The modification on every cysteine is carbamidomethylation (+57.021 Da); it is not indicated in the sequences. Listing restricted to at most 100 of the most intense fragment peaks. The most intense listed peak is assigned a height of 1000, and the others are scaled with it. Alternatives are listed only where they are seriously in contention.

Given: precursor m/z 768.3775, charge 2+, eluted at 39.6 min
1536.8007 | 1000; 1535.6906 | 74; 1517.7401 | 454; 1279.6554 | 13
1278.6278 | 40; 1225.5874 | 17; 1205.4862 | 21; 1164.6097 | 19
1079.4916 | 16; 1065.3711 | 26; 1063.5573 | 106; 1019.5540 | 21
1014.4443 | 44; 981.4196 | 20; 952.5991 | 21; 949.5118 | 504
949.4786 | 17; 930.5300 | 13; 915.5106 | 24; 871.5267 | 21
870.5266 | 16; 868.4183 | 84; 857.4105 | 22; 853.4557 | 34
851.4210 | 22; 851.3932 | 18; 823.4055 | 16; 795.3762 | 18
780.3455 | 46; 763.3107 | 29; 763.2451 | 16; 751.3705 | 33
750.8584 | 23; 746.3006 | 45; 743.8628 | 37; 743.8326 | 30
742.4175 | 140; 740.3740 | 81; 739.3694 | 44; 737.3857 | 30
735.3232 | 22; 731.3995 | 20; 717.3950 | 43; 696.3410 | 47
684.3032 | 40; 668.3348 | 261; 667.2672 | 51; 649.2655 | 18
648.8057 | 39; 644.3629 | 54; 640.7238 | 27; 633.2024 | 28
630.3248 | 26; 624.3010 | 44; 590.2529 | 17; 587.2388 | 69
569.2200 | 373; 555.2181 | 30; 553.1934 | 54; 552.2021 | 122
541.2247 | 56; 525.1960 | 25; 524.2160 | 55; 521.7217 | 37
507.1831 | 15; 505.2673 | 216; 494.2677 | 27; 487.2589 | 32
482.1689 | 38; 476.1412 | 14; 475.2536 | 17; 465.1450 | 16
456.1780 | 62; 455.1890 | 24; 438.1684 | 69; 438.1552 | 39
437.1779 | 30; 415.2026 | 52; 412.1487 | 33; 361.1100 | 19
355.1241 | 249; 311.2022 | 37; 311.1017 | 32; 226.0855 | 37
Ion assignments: {"b3-NH3": 355.1241, "b4-H2O": 455.1890, "b4-NH3": 456.1780, "y8++": 475.2536, "y4-H2O": 487.2589, "y4": 505.2673, "b5-H2O": 569.2200, "b5": 587.2388, "b6-NH3": 667.2672, "y5": 668.3348, "b6": 684.3032, "y6": 739.3694, "b7-NH3": 780.3455, "b8-NH3": 851.3932, "b8": 868.4183, "y8": 949.5118, "b9-NH3": 1014.4443, "y9": 1063.5573, "y10": 1164.6097, "y11": 1278.6278}
Top candidate: QENTNPLAYTQTR (0.99)
PTMs: none | Error: +1.9 ppm | Share of listed intensity explained: 39% | Bonds covered: 8 of 12 | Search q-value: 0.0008 | Protein's organism: Flavobacterium johnsoniae | Neutral mass: 1534.740 Da | Specificity: one end was not made by the enzyme | Residues whose order the peaks leave open: Q1-E2, T10-R13

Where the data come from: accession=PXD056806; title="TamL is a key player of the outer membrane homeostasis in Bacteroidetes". The origin of the sample is Flavobacterium johnsoniae. Sample conditions: medium: CYE medium. The protease used was trypsin. Acquired on timsTOF Pro.